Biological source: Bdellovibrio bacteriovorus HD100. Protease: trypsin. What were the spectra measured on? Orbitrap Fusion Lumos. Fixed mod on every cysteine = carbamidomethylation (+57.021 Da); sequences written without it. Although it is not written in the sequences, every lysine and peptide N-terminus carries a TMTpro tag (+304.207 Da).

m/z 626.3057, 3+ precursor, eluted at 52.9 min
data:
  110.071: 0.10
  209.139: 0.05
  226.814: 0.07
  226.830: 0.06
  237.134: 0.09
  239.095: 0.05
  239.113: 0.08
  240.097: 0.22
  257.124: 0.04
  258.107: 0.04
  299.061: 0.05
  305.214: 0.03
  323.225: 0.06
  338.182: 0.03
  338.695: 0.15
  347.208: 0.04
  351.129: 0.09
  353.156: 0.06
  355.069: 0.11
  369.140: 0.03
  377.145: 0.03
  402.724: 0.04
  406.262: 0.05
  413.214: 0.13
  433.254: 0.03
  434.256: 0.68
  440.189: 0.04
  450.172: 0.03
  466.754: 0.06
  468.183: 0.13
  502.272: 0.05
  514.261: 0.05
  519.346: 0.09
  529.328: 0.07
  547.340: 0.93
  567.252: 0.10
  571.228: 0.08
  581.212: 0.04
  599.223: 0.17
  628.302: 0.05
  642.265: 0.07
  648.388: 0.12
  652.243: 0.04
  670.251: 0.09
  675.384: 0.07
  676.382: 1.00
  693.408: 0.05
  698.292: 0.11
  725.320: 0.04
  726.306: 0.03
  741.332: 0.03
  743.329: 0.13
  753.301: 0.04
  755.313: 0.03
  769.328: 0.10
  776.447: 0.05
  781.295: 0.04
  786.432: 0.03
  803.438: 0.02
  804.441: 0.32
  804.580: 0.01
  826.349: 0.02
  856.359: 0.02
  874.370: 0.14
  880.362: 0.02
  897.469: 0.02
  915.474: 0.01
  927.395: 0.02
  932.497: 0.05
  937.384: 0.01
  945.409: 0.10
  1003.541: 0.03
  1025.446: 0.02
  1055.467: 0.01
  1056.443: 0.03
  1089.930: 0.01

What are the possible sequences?
ELEQQAMDNTHVGT
Probability: 99%

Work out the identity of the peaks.
immonium H 110.071; int(HV-CO) 209.139; int(HV) 237.134; int(TH) 239.113; int(EQ-H2O) 240.097; int(QQ) 257.124; int(EQ) 258.107; tag ion 305.214; int(THV) 338.182; int(NTH) 353.156; a1 406.262; y4 413.214; b1 434.256; int(DNTH) 468.183; y5 514.261; a2 519.346; b2-H2O 529.328; b2 547.340; y6 628.302; a3 648.388; b3 676.382; y7-H2O 725.320; y7-NH3 726.306; y7 743.329; a4 776.447; b4-H2O 786.432; b4 804.441; y8-H2O 856.359; y8 874.370; b5-NH3 915.474; y9-H2O 927.395; b5 932.497; y9 945.409; b6 1003.541; y10-NH3 1056.443